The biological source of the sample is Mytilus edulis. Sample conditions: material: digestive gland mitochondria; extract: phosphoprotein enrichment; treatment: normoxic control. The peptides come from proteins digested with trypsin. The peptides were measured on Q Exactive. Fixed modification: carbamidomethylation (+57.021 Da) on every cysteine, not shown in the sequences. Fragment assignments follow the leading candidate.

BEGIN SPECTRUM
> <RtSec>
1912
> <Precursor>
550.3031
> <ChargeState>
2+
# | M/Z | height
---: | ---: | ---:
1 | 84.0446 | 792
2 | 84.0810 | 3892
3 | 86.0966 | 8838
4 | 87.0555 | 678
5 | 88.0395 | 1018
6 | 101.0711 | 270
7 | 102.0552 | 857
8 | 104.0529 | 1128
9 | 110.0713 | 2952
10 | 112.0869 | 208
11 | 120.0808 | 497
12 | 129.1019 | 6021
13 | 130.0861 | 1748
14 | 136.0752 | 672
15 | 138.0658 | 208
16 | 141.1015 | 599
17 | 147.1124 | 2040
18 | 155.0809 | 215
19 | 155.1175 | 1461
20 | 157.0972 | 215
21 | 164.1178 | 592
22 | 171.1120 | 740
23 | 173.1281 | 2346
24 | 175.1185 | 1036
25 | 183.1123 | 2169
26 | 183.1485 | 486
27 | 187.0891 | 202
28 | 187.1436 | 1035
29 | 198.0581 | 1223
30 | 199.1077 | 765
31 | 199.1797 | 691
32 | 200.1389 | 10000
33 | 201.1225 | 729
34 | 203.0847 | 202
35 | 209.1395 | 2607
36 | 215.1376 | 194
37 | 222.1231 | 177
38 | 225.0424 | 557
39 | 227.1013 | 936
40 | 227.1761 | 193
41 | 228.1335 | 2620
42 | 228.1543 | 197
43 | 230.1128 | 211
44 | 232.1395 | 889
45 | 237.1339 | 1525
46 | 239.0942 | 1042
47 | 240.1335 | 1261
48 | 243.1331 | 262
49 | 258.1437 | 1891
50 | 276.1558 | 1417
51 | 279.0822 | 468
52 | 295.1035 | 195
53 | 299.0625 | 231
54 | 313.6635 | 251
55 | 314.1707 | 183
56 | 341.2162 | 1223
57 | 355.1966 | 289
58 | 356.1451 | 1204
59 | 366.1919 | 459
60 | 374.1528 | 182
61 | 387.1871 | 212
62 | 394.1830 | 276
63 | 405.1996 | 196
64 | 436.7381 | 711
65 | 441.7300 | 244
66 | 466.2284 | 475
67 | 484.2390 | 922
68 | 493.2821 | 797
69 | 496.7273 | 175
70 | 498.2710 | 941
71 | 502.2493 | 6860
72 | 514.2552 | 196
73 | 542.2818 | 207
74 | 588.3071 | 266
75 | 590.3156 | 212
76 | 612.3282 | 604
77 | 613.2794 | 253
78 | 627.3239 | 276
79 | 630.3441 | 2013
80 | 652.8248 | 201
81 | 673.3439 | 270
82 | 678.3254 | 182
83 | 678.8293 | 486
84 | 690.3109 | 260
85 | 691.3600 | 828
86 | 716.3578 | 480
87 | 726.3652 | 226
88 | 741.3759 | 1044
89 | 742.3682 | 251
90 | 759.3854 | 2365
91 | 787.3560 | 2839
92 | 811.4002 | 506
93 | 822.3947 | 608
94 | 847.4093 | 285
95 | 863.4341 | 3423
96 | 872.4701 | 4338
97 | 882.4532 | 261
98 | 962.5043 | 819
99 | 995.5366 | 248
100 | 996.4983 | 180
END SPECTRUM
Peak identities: 147.1124 (y(1)); 276.1558 (y(2)); 405.1996 (y(3)); 502.2493 (y(4)); 630.3441 (y(5)); 759.3854 (y(6)); 872.4701 (y(7)); 436.7381 (y(7)++); 493.2821 (y(8)++); 228.1335 (b(2)); 341.2162 (b(3)); 129.1019 (y(1)-H2O); 130.0861 (y(1)-NH3); 258.1437 (y(2)-H2O); 387.1871 (y(3)-H2O); 484.2390 (y(4)-H2O); 612.3282 (y(5)-H2O); 741.3759 (y(6)-H2O); 87.0555 (a(1)); 200.1389 (a(2)); 199.1077 (internal-PE-CO); 199.1797 (internal-LL-CO); 215.1376 (internal-LE-CO); 227.1013 (internal-PE); 227.1761 (internal-LL); 243.1331 (internal-LE); 355.1966 (internal-EKP); 356.1451 (internal-PEE); 84.0446 (imm(E-H2O)); 84.0810 (imm(K-NH3)); 86.0966 (imm(L/I)); 102.0552 (imm(E))
Top hit: NLLEKPEEK (0.99)
PTMs: none; Formula: C48H82N12O17; Monoisotopic mass: 1098.5921 Da; Mass error: -0.4 ppm; Matched intensity: 59%; Bond coverage: 8 of 8; Organism: Mytilus edulis; Neutral mass: 1098.592 Da; Order not shown by the fragments: none